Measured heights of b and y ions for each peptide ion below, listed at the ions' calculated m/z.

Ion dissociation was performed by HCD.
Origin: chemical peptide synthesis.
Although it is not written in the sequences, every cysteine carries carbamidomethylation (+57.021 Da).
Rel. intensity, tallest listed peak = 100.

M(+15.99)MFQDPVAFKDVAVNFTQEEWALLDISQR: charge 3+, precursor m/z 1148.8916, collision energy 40
[
175.119[33] y1
279.083[50] b2
303.178[14] y2
390.210[28] y3
426.152[16] b3
503.294[100] y4
618.321[37] y5
669.237[13] b5
731.405[36] y6
844.489[34] y7
915.526[41] y8
936.395[7] b8
1043.492[5] b18 2+
1101.605[37] y9
1230.648[21] y10
1359.690[18] y11
1487.749[11] y12
1588.797[14] y13
]

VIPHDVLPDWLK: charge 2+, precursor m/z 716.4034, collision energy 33
[
147.113[17] y1
213.160[7] b2
260.197[9] y2
446.276[15] y3
447.271[3] b4
561.303[1] y4
561.801[61] y9 2+
562.298[47] b5
586.809[1] b10 2+
610.327[100] y10 2+
658.356[34] y5
661.367[2] b6
666.869[3] y11 2+
771.440[13] y6
870.508[12] y7
871.504[4] b8
985.535[41] y8
986.531[18] b9
1122.594[8] y9
1172.610[2] b10
1219.647[15] y10
]

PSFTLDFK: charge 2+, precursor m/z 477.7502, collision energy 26
[
147.113[11] y1
185.092[33] b2
294.181[100] y2
332.160[8] b3
385.708[1] y6 2+
409.208[7] y3
433.208[7] b4
522.292[7] y4
546.292[4] b5
623.340[22] y5
661.319[56] b6
770.408[71] y6
808.388[2] b7
857.440[97] y7
]

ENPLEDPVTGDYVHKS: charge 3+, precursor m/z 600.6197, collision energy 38
[
106.050[5] y1
234.145[43] y2
244.093[39] b2
317.171[7] y5 2+
341.146[6] b3
371.204[100] y3
374.685[2] y6 2+
403.196[6] y7 2+
453.719[10] y8 2+
454.230[15] b4
470.272[17] y4
551.780[15] y10 2+
609.293[3] y11 2+
633.336[19] y5
698.299[9] b6
748.362[8] y6
795.352[2] b7
805.384[32] y7
906.432[59] y8
1005.500[7] y9
1102.553[25] y10
1217.580[5] y11
1346.622[4] y12
1459.706[2] y13
]

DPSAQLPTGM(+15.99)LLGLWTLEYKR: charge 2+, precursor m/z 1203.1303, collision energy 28
[
175.119[13] y1
300.119[9] b3
303.214[4] y2
371.156[9] b4
466.277[11] y3
499.215[52] b5
612.299[100] b6
708.404[6] y5
809.452[12] y6
897.485[30] y15 2+
954.027[9] y16 2+
995.531[16] y7
1018.056[4] y17 2+
1053.574[5] y18 2+
1108.615[6] y8
1145.617[59] y20 2+
1165.636[22] y9
1240.624[5] b12
1278.720[8] y10
1391.805[5] y11
1793.962[38] y15
]

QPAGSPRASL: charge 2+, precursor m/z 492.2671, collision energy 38
[
132.102[14] y1
219.134[9] y2
226.119[2] b2
272.166[3] y5 2+
297.156[2] b3
315.682[1] y6 2+
344.193[12] y7 2+
354.177[2] b4
383.204[3] b8 2+
426.720[62] b9 2+
428.238[5] y9 2+
446.272[5] y4
543.325[90] y5
630.357[21] y6
687.378[55] y7
758.416[100] y8
855.468[7] y9
]

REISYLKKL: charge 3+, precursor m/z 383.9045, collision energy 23
[
132.102[11] y1
194.650[2] y3 2+
243.637[9] b4 2+
251.192[18] y4 2+
260.197[35] y2
286.151[34] b2
332.723[21] y5 2+
376.239[16] y6 2+
388.292[62] y3
399.235[68] b3
432.781[4] y7 2+
445.758[1] b7 2+
486.267[100] b4
501.376[54] y4
509.806[33] b8 2+
649.330[54] b5
664.439[25] y5
751.471[9] y6
762.414[16] b6
890.509[12] b7
]

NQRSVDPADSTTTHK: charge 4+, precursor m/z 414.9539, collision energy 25
[
147.113[3] y1
193.113[1] y3 2+
200.109[2] b3 2+
243.109[3] b2
243.625[3] b4 2+
284.172[3] y2
293.159[1] b5 2+
294.161[2] y5 2+
319.826[24] y9 3+
337.677[7] y6 2+
350.672[11] b6 2+
358.168[7] y10 3+
385.219[6] y3
391.191[1] y11 3+
395.190[7] y7 2+
399.199[4] b7 2+
399.210[4] b3
430.709[8] y8 2+
434.717[2] b8 2+
472.236[6] y13 3+
479.235[100] y9 2+
486.267[16] y4
492.231[5] b9 2+
514.922[6] y14 3+
535.747[2] b10 2+
536.749[27] y10 2+
585.310[5] b5
587.315[7] y5
629.799[1] y12 2+
674.347[9] y6
700.337[12] b6
789.374[17] y7
860.411[8] y8
957.464[1] y9
983.454[1] b9
1072.491[1] y10
]